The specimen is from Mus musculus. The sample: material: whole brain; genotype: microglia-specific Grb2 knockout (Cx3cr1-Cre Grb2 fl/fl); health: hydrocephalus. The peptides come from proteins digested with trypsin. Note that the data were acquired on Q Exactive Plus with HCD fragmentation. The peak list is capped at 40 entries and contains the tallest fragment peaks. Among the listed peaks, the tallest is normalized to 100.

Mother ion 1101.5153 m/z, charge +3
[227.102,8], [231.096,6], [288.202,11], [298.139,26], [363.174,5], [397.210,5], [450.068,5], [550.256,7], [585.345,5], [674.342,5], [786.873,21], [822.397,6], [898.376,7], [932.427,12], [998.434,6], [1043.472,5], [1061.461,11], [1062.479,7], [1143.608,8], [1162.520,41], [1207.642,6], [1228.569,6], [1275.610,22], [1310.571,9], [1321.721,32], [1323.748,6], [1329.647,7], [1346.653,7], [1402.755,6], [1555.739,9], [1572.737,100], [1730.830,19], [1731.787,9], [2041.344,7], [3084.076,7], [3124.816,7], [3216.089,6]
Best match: TEPVAEEGEDAVTMLSAPEALTEEEQEELR
Posterior probability: 90%
Theoretical neutral mass: 3301.5031 Da
Precursor error: +6.3 ppm
Bond coverage: 11 of 29
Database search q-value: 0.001
From protein: Tumor protein D52 (Tpd52, Q62393)
Species: Mus musculus
Precursor neutral mass: 3301.524 Da
What each peak is:
ion	m/z
internal-EP	227.102
b(2)	231.096
y(2)	288.202
internal-APE	298.139
internal-EPVA	397.210
y(5)	674.342
y(13) 2+	786.873
y(14) 2+	822.397
y(7)	932.427
y(8)-H2O	1043.472
y(8)	1061.461
y(9)	1162.520
y(10)	1275.610
b(13)-H2O	1310.571
y(11)	1346.653
y(13)-NH3	1555.739
b(15)	1572.737
y(15)	1730.830